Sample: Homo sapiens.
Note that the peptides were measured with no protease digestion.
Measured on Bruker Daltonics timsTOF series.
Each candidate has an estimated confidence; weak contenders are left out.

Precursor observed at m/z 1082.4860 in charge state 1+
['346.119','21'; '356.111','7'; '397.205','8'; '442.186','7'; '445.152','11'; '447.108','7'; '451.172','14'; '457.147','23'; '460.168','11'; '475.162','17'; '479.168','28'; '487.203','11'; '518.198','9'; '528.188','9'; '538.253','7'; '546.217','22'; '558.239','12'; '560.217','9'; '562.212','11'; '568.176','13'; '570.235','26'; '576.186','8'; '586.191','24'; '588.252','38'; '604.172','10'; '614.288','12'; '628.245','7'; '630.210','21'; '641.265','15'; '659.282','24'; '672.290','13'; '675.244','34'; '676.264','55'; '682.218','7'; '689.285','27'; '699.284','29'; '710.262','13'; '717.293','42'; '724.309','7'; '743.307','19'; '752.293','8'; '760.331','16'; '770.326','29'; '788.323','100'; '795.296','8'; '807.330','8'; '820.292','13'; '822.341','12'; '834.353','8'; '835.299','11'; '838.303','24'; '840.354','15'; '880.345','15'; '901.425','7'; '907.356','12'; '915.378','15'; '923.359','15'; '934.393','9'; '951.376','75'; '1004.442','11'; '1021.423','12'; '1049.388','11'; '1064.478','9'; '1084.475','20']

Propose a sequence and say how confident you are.
IETEDEAYL (firm)

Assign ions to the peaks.
346.119 (int(TED)) | 445.152 (int(EDEA)) | 475.162 (int(ETED)) | 479.168 (int(DEAY)) | 570.235 (b5-H2O) | 588.252 (b5) | 689.285 (a6) | 699.284 (b6-H2O) | 717.293 (b6) | 760.331 (a7) | 770.326 (b7-H2O) | 788.323 (b7) | 822.341 (y7-H2O) | 840.354 (y7) | 951.376 (b8) | 1064.478 (parent-H2O)

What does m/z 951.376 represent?
Ion: b8. m/z: 951.376. Corresponds to the first 8 residues (IETEDEAY), charge 1+.

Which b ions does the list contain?
b5, b6, b7 and b8.